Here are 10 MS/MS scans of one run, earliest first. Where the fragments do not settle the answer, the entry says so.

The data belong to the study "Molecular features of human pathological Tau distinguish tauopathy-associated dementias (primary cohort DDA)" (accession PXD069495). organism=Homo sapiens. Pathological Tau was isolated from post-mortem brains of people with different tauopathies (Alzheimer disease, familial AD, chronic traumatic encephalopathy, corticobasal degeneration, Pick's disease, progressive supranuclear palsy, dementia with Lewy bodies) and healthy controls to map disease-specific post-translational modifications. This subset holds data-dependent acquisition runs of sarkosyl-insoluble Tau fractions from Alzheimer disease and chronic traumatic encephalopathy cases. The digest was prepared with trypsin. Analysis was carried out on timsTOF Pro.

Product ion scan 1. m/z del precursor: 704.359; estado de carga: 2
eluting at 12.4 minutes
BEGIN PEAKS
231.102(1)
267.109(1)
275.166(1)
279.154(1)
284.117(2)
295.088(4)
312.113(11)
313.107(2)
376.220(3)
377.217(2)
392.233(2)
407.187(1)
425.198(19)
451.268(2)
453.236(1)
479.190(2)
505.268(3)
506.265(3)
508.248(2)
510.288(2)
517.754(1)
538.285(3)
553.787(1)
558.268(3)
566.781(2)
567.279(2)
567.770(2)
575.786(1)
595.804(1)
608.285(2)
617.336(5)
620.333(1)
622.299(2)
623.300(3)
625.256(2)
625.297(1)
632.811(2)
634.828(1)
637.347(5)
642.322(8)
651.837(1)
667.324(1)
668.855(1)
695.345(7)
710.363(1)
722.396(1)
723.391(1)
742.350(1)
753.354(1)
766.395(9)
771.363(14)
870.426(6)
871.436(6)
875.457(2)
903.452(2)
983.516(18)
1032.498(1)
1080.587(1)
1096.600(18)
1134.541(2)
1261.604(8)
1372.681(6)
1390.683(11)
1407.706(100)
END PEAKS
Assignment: C(pam)HLLVEHETQK
Match confidence: 99%
PTMs: propionamide on C1 | Calculated monoisotopic mass: 1406.6976 Da | Bond coverage: 10 of 10
Fragment assignments: {"267.109": "internal EH", "284.117": "a2", "312.113": "b2", "376.220": "y3", "407.187": "b3-H2O", "425.198": "b3", "505.268": "y4", "510.288": "a4", "538.285": "b4", "558.268": "b9-H2O^2+", "567.279": "b9^2+", "617.336": "y10^2+", "622.299": "b10-H2O^2+", "625.297": "y5-NH3", "637.347": "b5", "642.322": "y5", "695.345": "p-H2O^2+", "753.354": "y6-H2O", "766.395": "b6", "771.363": "y6", "870.426": "y7", "871.436": "y7 isotope", "875.457": "a7", "903.452": "b7", "983.516": "y8", "1032.498": "b8", "1096.600": "y9", "1261.604": "b10", "1407.706": "p"}

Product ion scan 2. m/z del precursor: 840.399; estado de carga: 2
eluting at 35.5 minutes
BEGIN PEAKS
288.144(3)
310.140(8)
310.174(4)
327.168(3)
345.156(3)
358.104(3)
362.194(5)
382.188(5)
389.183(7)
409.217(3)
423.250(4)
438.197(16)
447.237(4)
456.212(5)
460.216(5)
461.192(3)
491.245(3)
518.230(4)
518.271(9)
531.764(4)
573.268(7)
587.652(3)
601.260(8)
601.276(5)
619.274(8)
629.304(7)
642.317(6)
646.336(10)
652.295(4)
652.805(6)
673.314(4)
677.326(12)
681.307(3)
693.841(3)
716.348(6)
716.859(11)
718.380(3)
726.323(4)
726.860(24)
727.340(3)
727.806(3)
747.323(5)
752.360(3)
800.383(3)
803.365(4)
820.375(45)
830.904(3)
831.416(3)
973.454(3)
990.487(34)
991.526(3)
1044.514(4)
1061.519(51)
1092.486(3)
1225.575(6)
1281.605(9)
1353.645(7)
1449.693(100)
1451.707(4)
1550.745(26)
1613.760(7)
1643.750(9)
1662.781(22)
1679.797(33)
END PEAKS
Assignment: ETPAGYAGLC(pam)QAHYK
Match confidence: 99%
PTMs: propionamide on C10 | Calculated monoisotopic mass: 1678.7773 Da | Bond coverage: 12 of 14 | Organism: Homo sapiens
Fragment assignments: {"310.140": "b3-H2O", "310.174": "y2", "327.168": "internal TPAG", "345.156": "internal GLC(pam)", "389.183": "internal PAGY", "438.197": "b5-H2O", "447.237": "y3", "456.212": "b5", "460.216": "internal PAGYA", "518.271": "y4", "601.260": "b6-H2O", "619.274": "b6", "629.304": "y5-NH3", "646.336": "y5", "747.323": "b8", "803.365": "y6-NH3", "820.375": "y6", "973.454": "y8-NH3", "990.487": "y8", "1061.519": "y9", "1281.605": "y11", "1449.693": "y13", "1550.745": "y14"}

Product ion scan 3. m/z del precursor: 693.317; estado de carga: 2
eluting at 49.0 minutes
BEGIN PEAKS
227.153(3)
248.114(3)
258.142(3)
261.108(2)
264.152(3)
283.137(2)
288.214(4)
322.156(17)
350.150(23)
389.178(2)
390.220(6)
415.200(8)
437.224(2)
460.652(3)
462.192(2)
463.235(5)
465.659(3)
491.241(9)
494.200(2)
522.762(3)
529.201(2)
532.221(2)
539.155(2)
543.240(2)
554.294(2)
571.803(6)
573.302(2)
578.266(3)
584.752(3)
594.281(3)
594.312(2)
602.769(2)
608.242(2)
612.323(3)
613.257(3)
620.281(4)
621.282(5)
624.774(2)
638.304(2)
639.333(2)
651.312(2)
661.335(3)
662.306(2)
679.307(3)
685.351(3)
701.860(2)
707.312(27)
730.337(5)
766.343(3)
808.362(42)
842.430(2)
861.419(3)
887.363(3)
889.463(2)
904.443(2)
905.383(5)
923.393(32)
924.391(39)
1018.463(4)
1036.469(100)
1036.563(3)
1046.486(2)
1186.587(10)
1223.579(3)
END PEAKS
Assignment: YWLDTSEAC(pam)AR
Match confidence: 99%
PTMs: propionamide on C9 | Calculated monoisotopic mass: 1384.6082 Da | Bond coverage: 6 of 10 | Organism: Homo sapiens
Fragment assignments: {"322.156": "a2", "350.150": "b2", "415.200": "internal WLD", "462.192": "y8^2+", "463.235": "b3", "491.241": "y4", "578.266": "b4", "602.769": "y10-H2O^2+", "620.281": "y5", "651.312": "a5", "679.307": "b5", "707.312": "y6", "766.343": "b6", "808.362": "y7", "905.383": "y8-H2O", "923.393": "y8", "1018.463": "y9-H2O", "1036.469": "y9"}

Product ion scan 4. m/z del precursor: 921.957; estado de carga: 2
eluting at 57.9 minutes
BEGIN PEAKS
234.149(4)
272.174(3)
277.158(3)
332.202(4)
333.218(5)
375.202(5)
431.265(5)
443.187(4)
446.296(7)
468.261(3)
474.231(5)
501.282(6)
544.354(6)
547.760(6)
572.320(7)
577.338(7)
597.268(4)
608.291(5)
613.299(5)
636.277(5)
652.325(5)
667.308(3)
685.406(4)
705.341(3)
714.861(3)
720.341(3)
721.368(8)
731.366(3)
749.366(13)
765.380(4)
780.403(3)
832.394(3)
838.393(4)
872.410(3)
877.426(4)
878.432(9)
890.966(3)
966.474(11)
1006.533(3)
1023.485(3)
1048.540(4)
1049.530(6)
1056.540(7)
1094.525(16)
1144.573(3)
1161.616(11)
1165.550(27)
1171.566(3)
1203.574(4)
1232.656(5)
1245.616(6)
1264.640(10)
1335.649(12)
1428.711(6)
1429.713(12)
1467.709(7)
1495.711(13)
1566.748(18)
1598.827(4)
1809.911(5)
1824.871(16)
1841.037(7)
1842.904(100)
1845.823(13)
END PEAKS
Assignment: YLAGC(pam)GLQSC(pam)QMLVSK
Match confidence: 99%
PTMs: propionamide on C5 and propionamide on C10 | Calculated monoisotopic mass: 1841.8838 Da | Bond coverage: 10 of 15 | Organism: Homo sapiens
Fragment assignments: {"234.149": "y2", "277.158": "b2", "333.218": "y3", "446.296": "y4", "577.338": "y5", "608.291": "a6", "636.277": "b6", "721.368": "a7", "731.366": "b7-H2O", "749.366": "b7", "877.426": "b8", "966.474": "y8", "1094.525": "y9", "1264.640": "y11", "1495.711": "y13", "1566.748": "y14", "1842.904": "p"}

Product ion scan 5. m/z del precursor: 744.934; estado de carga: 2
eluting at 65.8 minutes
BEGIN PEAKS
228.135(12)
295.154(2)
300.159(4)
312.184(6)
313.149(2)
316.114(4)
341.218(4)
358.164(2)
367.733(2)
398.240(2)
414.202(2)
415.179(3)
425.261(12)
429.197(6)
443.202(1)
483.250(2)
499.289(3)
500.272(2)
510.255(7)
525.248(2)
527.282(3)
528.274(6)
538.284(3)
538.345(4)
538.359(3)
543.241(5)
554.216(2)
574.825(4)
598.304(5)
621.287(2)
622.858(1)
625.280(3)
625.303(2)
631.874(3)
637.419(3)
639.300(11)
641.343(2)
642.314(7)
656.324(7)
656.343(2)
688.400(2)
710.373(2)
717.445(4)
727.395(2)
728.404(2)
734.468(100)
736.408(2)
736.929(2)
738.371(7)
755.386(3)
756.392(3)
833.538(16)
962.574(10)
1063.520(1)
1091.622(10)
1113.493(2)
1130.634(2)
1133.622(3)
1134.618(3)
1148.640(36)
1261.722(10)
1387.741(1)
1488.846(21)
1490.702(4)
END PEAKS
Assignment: LNLGEEVPVIIHR
Match confidence: 99%
PTMs: none | Calculated monoisotopic mass: 1487.8460 Da | Bond coverage: 10 of 12 | Organism: Homo sapiens
Fragment assignments: {"228.135": "b2", "295.154": "y2-NH3", "312.184": "y2", "316.114": "internal GEE", "341.218": "b3", "358.164": "internal EEV", "367.733": "y6^2+", "398.240": "b4", "415.179": "internal GEEV", "425.261": "y3", "429.197": "internal LGEE", "499.289": "a5", "510.255": "b5-NH3", "527.282": "b5", "538.345": "y4", "574.825": "y10^2+", "622.858": "y11-NH3^2+", "637.419": "y5", "639.300": "b6-NH3", "656.324": "b6", "717.445": "y6-NH3", "727.395": "a7", "734.468": "y6", "736.408": "p-NH3^2+", "738.371": "b7-NH3", "755.386": "b7", "833.538": "y7", "962.574": "y8", "1091.622": "y9", "1130.634": "y10-H2O", "1148.640": "y10", "1261.722": "y11", "1488.846": "p"}

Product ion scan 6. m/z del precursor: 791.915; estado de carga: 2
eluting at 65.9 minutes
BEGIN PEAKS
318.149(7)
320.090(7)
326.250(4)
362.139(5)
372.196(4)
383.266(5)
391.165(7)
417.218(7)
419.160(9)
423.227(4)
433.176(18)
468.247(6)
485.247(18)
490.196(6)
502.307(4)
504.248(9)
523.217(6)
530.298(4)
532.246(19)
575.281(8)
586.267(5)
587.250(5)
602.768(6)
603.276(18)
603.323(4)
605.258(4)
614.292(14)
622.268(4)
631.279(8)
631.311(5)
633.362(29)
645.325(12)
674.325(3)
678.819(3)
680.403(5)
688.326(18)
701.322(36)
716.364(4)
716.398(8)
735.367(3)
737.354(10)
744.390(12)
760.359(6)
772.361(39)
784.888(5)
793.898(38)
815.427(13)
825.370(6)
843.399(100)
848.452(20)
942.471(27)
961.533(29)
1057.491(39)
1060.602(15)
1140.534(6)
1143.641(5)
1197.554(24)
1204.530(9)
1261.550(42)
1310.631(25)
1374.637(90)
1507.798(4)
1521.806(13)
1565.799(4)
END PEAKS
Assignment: GSYNTVLSQPLFEK
Match confidence: 90%
PTMs: none | Calculated monoisotopic mass: 1581.8039 Da | Bond coverage: 5 of 13 | Organism: Homo sapiens
Fragment assignments: {"423.227": "y3", "523.217": "b5", "605.258": "b6-NH3", "633.362": "y5", "735.367": "b7", "744.390": "y6-NH3", "848.452": "y7", "961.533": "y8", "1060.602": "y9", "1143.641": "y10-H2O", "1507.798": "y13-H2O"}

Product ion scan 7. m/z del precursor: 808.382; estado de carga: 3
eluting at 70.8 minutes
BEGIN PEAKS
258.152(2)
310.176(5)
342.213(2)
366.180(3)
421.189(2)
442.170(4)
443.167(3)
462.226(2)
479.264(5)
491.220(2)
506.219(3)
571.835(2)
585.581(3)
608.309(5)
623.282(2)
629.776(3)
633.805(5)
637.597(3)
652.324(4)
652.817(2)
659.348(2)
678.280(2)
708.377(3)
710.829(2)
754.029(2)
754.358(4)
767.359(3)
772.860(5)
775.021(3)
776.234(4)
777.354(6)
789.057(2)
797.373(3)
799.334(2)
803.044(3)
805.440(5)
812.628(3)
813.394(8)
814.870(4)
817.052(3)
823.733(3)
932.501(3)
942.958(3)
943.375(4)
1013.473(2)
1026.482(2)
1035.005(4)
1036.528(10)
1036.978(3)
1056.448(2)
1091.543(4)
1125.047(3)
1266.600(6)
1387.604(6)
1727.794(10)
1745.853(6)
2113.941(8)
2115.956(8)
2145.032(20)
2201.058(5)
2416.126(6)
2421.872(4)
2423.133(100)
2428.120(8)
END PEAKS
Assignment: YDYVHVGTWHEGVLNIDDYK
Match confidence: 90%
PTMs: none | Calculated monoisotopic mass: 2422.1230 Da | Bond coverage: 8 of 19 | Organism: Homo sapiens
Fragment assignments: {"310.176": "y2", "629.776": "b10^2+", "678.280": "b5", "754.029": "y19^3+", "754.358": "y19^3+ isotope", "767.359": "y6", "777.354": "b6", "1036.528": "y9", "1387.604": "b11", "1745.853": "y15", "2113.941": "b18", "2145.032": "y18", "2423.133": "p"}

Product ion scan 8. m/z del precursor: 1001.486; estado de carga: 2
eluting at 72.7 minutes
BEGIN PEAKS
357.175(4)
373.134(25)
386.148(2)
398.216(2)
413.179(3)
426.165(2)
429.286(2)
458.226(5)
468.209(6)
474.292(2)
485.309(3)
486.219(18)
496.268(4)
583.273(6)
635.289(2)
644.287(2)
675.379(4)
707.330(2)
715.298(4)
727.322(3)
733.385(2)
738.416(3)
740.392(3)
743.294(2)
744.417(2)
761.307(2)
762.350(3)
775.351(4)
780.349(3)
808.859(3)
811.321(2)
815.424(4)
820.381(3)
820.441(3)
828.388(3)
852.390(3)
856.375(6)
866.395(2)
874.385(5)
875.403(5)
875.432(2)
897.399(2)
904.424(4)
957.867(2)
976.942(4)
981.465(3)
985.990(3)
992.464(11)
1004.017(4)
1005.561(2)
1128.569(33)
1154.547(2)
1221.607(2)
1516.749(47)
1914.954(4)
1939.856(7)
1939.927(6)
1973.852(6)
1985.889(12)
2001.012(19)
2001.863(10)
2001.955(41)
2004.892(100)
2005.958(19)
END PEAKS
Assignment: EDQLPSGFPNIDM(ox)GPQLK
Match confidence: 90%
PTMs: oxidation on M13 | Calculated monoisotopic mass: 2000.9513 Da | Bond coverage: 6 of 17 | Organism: Homo sapiens
Fragment assignments: {"357.175": "internal DQL", "373.134": "b3", "458.226": "a4", "468.209": "b4-H2O", "485.309": "y4", "486.219": "b4", "583.273": "b5", "727.322": "b7", "740.392": "y7-CH4SO", "815.424": "y15^2+", "856.375": "b8-H2O", "874.385": "b8", "992.464": "p-H2O^2+", "1128.569": "y10", "1516.749": "y14", "2001.955": "p"}

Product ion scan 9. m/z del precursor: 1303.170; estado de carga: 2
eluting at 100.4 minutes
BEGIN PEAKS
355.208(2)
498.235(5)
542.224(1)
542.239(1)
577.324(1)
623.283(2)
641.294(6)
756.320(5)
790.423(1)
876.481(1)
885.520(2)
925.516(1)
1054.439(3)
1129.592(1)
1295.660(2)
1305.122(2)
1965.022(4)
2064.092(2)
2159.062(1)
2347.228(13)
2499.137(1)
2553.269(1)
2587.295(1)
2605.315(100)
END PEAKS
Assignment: EEPWVDPNSPVLLEDPVLC(pam)ALAK
Match confidence: 90%
PTMs: propionamide on C19 | Calculated monoisotopic mass: 2604.3145 Da | Bond coverage: 7 of 22
Fragment assignments: {"498.235": "internal PWVD", "542.224": "b4", "623.283": "b5-H2O", "641.294": "b5", "756.320": "b6", "885.520": "y8", "925.516": "y17^2+", "1054.439": "b9", "1129.592": "y10", "1965.022": "y18", "2064.092": "y19", "2347.228": "y21", "2605.315": "p"}

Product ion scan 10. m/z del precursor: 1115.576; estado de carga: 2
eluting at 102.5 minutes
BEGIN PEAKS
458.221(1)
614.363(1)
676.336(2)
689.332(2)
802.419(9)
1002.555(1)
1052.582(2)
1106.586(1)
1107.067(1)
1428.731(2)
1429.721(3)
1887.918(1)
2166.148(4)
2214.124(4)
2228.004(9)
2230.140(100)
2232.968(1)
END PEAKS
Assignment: LPVMTM(ox)IPDVDC(pam)LLWAIGR
Match confidence: 40%
Alternative assignments: LPVM(ox)TMIPDVDC(pam)LLWAIGR (prob. 20%); anything else (prob. 40%)
Fragment assignments (best match): {"689.332": "b6", "802.419": "b7", "1002.555": "y8", "1106.586": "p-H2O^2+", "1107.067": "p-NH3^2+", "1428.731": "y12", "2230.140": "p"}